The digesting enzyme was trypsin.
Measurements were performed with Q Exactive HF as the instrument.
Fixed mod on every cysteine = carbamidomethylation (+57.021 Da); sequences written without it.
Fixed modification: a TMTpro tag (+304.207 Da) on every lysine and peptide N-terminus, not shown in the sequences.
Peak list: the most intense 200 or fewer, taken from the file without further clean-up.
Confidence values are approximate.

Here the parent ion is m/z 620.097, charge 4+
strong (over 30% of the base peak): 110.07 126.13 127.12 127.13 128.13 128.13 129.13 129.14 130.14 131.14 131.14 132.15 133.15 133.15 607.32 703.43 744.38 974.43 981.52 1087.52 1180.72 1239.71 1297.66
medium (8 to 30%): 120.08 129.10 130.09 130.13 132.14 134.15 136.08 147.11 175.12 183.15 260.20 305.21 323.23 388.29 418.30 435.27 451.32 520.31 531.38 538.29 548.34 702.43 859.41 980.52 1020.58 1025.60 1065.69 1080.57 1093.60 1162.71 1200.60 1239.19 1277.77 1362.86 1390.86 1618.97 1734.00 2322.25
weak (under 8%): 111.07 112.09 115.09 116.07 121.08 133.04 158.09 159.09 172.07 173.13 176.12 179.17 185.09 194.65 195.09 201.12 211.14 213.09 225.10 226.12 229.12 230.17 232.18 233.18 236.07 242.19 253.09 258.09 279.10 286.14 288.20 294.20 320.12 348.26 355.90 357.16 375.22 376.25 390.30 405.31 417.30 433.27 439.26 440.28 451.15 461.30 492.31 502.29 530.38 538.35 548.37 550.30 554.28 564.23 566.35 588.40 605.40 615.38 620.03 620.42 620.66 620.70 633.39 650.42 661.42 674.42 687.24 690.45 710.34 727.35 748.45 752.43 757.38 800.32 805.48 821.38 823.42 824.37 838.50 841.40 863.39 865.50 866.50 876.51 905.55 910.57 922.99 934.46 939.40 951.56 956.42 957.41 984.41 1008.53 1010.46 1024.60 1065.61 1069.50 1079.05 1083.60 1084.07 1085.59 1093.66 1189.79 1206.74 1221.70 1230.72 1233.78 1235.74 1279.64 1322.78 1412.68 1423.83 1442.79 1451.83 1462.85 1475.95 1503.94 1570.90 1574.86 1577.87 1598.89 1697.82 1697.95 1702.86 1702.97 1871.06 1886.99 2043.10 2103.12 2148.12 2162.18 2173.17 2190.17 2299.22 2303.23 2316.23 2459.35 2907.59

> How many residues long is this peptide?
Residue count: 17.

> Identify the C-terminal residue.
Arginine, symbol R.

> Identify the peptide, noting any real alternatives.
AGSLKDPLLDDHGDFIR
Posterior probability: 0.99
Next best: none

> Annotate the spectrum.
{"1180.72": "b6", "132.15": "reporter", "744.38": "y6", "133.15": "reporter", "1297.66": "y11", "131.14": "reporter", "607.32": "y5", "974.43": "y8", "128.13": "reporter", "1087.52": "y9", "127.12": "reporter", "126.13": "reporter", "128.13": "reporter", "133.15": "reporter", "110.07": "imm H", "129.14": "reporter", "129.13": "reporter", "127.13": "reporter", "131.14": "reporter", "130.14": "reporter", "134.15": "reporter", "130.13": "reporter", "132.14": "reporter", "859.41": "y7", "1390.86": "b8", "520.31": "b3", "435.27": "y3", "1065.69": "b5", "120.08": "imm F", "175.12": "y1", "1734.00": "b11", "305.21": "tag ion", "548.34": "int(KD)", "1277.77": "b7", "1362.86": "a8", "1239.19": "precursor²⁺", "183.15": "int(PL-CO)", "1200.60": "y10", "1162.71": "b6-H2O", "1618.97": "b10", "2043.10": "b14", "633.39": "b4", "1279.64": "y11-H2O", "502.29": "b3-H2O", "211.14": "int(PL)", "376.25": "b1", "550.30": "y4", "661.42": "int(LKD)", "433.27": "b2", "1412.68": "y12", "348.26": "a1", "253.09": "int(DH)", "841.40": "y7-H2O", "956.42": "y8-H2O", "1069.50": "y9-H2O", "1503.94": "b9", "439.26": "int(DPLL)", "2162.18": "a15", "201.12": "int(SL)", "225.10": "int(DH-CO)", "158.09": "y1-NH3", "957.41": "y8-NH3", "554.28": "int(PLLDD)", "288.20": "y2", "615.38": "b4-H2O", "605.40": "a4", "727.35": "y6-NH3", "111.07": "imm H iso1", "748.45": "int(SLKD)", "320.12": "int(GDF)", "2190.17": "b15", "492.31": "a3", "1871.06": "b12", "185.09": "int(DP-CO)", "121.08": "imm F iso1", "213.09": "int(DP)", "690.45": "int(GSLK)", "176.12": "y1 iso1", "195.09": "int(HG)", "229.12": "int(LD)", "1475.95": "a9", "173.13": "int(SL-CO)", "922.99": "y13²⁺", "112.09": "imm R-NH3"}

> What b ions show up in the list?
b1, b2, b3, b4, b5, b6, b7, b8, b9, b10, b11, b12, b14 and b15.

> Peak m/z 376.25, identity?
m/z 376.25 represents b1, namely the first residue (A), charge 1+.

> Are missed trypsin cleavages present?
1 (after K5).